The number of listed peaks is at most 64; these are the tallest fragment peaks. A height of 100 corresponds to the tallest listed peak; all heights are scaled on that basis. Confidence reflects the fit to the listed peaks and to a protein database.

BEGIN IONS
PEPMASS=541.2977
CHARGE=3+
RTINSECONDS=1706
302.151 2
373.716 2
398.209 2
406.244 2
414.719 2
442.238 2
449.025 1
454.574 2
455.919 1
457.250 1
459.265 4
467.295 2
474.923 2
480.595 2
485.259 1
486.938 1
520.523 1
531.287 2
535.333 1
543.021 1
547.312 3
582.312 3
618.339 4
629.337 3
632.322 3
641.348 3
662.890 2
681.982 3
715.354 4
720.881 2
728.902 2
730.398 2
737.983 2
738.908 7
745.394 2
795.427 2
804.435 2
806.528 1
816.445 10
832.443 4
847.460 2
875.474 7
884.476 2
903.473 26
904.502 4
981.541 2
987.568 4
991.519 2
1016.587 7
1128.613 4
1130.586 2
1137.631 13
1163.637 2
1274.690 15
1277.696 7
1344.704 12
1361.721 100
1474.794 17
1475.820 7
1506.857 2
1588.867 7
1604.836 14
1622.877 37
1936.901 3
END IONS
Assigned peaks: 398.209 (b(7)++), 442.238 (y(4)-NH3+), 457.250 (a(4)+), 459.265 (y(4)+), 485.259 (b(4)+), 582.312 (b(11)++), 629.337 (y(12)-NH3++), 641.348 (b(5)+), 728.902 (y(14)-H2O++), 730.398 (y(7)+), 795.427 (b(7)+), 884.476 (y(9)+), 981.541 (y(10)+), 1137.631 (y(11)+), 1163.637 (b(11)+), 1274.690 (y(12)+), 1344.704 (y(13)-NH3+), 1361.721 (y(13)+), 1474.794 (y(14)+)
Candidate peptides:
- FLSHRPGPTVAPQSK (prob. 99%)
Mods: none
Calculated mass: 1620.8736 Da
Matched intensity: 48%
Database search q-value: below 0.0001
Taxon: Homo sapiens
Precursor neutral mass: 1620.871 Da

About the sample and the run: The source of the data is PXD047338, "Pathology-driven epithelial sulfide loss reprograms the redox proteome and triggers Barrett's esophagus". Sample source (organism): Homo sapiens. Conditions of this sample: material: esophageal biopsy. The protease here was trypsin. The experiment used timsTOF Pro 2 as its mass spectrometer.